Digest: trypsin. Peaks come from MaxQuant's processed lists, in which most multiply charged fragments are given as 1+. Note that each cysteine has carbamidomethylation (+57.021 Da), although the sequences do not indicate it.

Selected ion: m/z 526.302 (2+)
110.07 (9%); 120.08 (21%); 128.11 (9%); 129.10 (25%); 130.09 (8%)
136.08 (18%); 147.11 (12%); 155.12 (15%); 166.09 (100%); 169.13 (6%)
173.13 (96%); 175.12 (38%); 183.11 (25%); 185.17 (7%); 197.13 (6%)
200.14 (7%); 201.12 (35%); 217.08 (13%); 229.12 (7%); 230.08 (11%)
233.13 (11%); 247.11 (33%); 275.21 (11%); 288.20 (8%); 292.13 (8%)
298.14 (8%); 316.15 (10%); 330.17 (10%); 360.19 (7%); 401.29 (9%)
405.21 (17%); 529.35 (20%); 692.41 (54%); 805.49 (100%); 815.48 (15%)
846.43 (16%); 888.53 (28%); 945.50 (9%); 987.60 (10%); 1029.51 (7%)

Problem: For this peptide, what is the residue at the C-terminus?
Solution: The residue is arginine (R).

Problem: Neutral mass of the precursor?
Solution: Evaluating 2 × (m/z − 1.00728) gives 1050.589 Da.

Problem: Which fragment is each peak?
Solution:
- 175.12: y1 +R
- 288.20: y2 +L
- 401.29: y3 +L
- 529.35: y4 +Q
- 692.41: y5 +Y
- 805.49: y6 +L
- 247.11: b2 +VM(ox)
- 360.19: b3 +L
- 888.53: y7-CH4SO
- 183.11: b2-CH4SO
- 405.21: int LYQ
- 136.08: Y immonium

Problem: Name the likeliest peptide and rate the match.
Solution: VM(ox)LYQLLR
Confidence: 0.99